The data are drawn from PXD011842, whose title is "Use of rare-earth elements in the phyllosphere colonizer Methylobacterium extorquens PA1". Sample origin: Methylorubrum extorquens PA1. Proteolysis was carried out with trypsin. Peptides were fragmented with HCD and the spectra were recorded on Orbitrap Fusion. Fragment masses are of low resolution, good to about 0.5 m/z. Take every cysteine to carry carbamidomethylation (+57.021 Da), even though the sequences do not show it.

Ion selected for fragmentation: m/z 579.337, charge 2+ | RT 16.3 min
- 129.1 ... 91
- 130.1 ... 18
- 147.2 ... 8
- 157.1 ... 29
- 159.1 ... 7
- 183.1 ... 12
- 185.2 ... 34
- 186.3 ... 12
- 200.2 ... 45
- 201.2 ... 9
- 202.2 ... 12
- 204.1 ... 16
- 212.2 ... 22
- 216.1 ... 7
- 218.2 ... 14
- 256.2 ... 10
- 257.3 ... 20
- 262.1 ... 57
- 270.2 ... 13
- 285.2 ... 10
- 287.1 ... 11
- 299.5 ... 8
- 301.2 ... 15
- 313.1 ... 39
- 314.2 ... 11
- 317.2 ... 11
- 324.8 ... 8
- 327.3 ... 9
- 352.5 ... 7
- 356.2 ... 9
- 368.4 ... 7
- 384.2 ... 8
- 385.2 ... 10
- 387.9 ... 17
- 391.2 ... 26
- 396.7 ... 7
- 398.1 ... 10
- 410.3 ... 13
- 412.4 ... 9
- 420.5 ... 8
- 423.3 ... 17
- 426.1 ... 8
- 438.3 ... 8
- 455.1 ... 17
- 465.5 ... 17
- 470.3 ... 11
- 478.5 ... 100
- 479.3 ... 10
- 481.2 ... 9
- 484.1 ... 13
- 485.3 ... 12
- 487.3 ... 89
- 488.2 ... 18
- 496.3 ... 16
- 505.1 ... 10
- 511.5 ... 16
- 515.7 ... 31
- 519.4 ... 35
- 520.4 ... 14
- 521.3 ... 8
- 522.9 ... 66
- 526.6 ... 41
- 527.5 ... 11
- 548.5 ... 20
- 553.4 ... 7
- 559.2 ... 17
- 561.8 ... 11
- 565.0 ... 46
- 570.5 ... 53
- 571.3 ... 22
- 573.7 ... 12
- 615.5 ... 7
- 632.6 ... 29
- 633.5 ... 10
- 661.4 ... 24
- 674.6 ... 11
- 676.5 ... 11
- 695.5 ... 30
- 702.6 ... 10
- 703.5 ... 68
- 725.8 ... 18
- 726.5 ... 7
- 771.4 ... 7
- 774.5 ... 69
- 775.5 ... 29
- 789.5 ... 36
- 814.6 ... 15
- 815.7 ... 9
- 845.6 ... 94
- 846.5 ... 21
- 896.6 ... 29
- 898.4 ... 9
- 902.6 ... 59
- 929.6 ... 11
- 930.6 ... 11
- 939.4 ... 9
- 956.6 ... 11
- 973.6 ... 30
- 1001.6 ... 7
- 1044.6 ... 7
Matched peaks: y2 +SR at 262.1, y3 +E at 391.2, y4 +K at 519.4, y5 +L at 632.6, y6 +A at 703.5, y6++ at 352.5, y7 +A at 774.5, y7++ at 387.9, y8 +A at 845.6, y9 +Q at 973.6, y9++ at 487.3, y10 +A at 1044.6, y10++ at 522.9, b2 +LA at 185.2, b3 +Q at 313.1, b9 at 896.6, y5-NH3 at 615.5, y9-NH3 at 956.6, b5-NH3 at 438.3, a3 at 285.2, precursor-H2O++ at 570.5, y4 isotope at 520.4, y5 isotope at 633.5, y7 isotope at 775.5, y8 isotope at 846.5
Candidate peptides: {"LAQAAALKESR": "secure"}
Elemental formula: C49H88N16O16
Calculated mass: 1156.6564 Da
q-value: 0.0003
Measured neutral mass: 1156.659 Da
Order not shown by the fragments: S10-R11